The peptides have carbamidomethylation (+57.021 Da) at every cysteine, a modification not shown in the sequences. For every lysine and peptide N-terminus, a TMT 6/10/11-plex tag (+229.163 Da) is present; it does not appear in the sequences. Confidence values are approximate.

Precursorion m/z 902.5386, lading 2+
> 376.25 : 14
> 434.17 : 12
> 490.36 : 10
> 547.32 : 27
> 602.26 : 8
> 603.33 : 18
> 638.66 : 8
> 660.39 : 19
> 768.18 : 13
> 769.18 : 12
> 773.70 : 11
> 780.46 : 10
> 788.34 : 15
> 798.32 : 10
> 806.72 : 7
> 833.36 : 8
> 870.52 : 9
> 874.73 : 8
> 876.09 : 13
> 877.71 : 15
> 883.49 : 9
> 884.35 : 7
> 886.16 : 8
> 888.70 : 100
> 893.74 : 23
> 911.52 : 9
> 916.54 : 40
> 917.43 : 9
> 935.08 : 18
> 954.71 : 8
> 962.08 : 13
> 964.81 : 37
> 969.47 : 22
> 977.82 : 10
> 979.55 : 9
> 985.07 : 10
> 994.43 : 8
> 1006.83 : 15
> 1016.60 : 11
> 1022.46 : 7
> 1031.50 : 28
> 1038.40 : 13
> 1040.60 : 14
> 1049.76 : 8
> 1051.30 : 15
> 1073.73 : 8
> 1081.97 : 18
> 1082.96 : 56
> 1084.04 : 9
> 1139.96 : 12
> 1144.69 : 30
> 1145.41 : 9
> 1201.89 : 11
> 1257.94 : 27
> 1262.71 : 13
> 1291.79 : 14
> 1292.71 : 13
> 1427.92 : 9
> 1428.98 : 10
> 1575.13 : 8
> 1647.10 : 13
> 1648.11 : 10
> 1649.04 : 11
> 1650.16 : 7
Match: FGILLDQGQLNK
Assignment confidence: high, 99%
Formula: C77[13C]8H140N18[15N]2O22; Calculated monoisotopic mass: 1803.0660 Da; Intensity explained: 39%; Bond coverage: 11 of 11; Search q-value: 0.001; Cleavage: one end was not made by the enzyme; Residues whose order the peaks leave open: none
What each peak is:
> 376.25 : 14 y1
> 434.17 : 12 b2
> 490.36 : 10 y2
> 547.32 : 27 b3
> 602.26 : 8 none
> 603.33 : 18 y3
> 638.66 : 8 none
> 660.39 : 19 b4
> 768.18 : 13 none
> 769.18 : 12 none
> 773.70 : 11 none
> 780.46 : 10 none
> 788.34 : 15 y5
> 798.32 : 10 none
> 806.72 : 7 none
> 833.36 : 8 none
> 870.52 : 9 b6-H2O
> 874.73 : 8 none
> 876.09 : 13 none
> 877.71 : 15 none
> 883.49 : 9 none
> 884.35 : 7 none
> 886.16 : 8 none
> 888.70 : 100 b6
> 893.74 : 23 prec-H2O 2+
> 911.52 : 9 none
> 916.54 : 40 y6
> 917.43 : 9 y6 M+1
> 935.08 : 18 none
> 954.71 : 8 none
> 962.08 : 13 none
> 964.81 : 37 none
> 969.47 : 22 none
> 977.82 : 10 none
> 979.55 : 9 none
> 985.07 : 10 none
> 994.43 : 8 none
> 1006.83 : 15 none
> 1016.60 : 11 b7
> 1022.46 : 7 none
> 1031.50 : 28 y7
> 1038.40 : 13 none
> 1040.60 : 14 none
> 1049.76 : 8 none
> 1051.30 : 15 none
> 1073.73 : 8 b8
> 1081.97 : 18 none
> 1082.96 : 56 none
> 1084.04 : 9 none
> 1139.96 : 12 none
> 1144.69 : 30 y8
> 1145.41 : 9 none
> 1201.89 : 11 none
> 1257.94 : 27 none
> 1262.71 : 13 none
> 1291.79 : 14 none
> 1292.71 : 13 none
> 1427.92 : 9 y11
> 1428.98 : 10 none
> 1575.13 : 8 none
> 1647.10 : 13 none
> 1648.11 : 10 none
> 1649.04 : 11 none
> 1650.16 : 7 none

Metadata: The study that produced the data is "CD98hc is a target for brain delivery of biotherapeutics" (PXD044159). The sample comes from Homo sapiens. The proteins underwent trypsin digestion. Precursors were fragmented using CID; instrument: Orbitrap Fusion. MS2 resolution: low (0.5 m/z tolerance).